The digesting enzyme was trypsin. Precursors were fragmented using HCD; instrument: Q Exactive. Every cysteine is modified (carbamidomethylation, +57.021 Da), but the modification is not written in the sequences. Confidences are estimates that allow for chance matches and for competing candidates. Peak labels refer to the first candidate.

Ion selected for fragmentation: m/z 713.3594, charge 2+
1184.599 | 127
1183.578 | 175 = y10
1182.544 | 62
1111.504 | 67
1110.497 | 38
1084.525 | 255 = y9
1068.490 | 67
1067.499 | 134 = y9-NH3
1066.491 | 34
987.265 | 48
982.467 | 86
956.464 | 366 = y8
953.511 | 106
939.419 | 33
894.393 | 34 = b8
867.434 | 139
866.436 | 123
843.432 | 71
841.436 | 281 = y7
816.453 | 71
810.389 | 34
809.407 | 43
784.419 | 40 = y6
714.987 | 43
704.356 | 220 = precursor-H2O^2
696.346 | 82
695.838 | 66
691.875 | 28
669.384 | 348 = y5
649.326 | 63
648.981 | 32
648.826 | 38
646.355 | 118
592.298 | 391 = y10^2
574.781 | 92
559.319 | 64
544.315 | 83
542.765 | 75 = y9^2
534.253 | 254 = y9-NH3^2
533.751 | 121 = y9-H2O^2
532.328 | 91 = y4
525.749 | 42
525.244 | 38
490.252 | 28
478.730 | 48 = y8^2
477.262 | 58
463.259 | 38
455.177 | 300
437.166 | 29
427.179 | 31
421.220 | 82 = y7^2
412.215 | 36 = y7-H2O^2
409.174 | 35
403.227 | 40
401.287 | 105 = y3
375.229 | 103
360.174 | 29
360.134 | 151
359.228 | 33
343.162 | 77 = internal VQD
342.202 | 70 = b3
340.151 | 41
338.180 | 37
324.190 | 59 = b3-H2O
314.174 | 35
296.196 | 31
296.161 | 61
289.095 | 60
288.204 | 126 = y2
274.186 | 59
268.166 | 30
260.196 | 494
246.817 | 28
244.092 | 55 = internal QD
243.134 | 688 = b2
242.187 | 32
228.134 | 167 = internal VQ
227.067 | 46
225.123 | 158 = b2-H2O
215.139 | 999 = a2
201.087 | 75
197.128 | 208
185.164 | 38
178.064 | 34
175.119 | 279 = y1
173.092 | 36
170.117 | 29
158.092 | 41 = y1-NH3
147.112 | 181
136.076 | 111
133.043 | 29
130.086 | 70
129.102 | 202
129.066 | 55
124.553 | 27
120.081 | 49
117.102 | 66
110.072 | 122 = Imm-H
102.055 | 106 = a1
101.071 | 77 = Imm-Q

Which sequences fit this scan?
#1 EIVQDGDHMIIR - confident
Looks chimeric with: ELAEDGYSGVEVR [z=2] - y2 274.186, b3 314.174, y3 403.227, y5 559.319, y6 646.355, y8 866.436